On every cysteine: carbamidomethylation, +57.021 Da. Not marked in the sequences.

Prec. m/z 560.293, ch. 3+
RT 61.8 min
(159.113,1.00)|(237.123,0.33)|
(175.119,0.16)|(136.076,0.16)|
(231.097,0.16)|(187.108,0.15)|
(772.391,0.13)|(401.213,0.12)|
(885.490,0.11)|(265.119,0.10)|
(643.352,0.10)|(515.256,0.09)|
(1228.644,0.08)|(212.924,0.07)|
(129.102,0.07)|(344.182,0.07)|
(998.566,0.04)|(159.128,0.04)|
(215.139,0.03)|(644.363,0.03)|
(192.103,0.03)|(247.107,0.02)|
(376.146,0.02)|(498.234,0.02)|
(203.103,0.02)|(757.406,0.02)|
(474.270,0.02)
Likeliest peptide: SVTYTELLEKNPER (99%)
Modifications: none
Cleavages seen: 9 of 13
Ion assignments: imm. Y at 136.076, a2 at 159.113, y1 at 175.119, b2 at 187.108, y3-H2O++ at 192.103, int. TE-CO at 203.103, int. TE at 231.097, int. TY-CO at 237.123, int. TY-H2O at 247.107, int. TY at 265.119, int. TEL at 344.182, y3 at 401.213, y4-NH3 at 498.234, y4 at 515.256, y5 at 643.352, y6 at 772.391, y7 at 885.490, y8 at 998.566, y10 at 1228.644

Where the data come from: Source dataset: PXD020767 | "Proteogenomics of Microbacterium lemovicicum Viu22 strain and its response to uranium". The material is from Microbacterium sp. LEw-1055. The sample: strain: Viu22. Proteins were subjected to digestion with trypsin. The measurements were made on Q Exactive HF.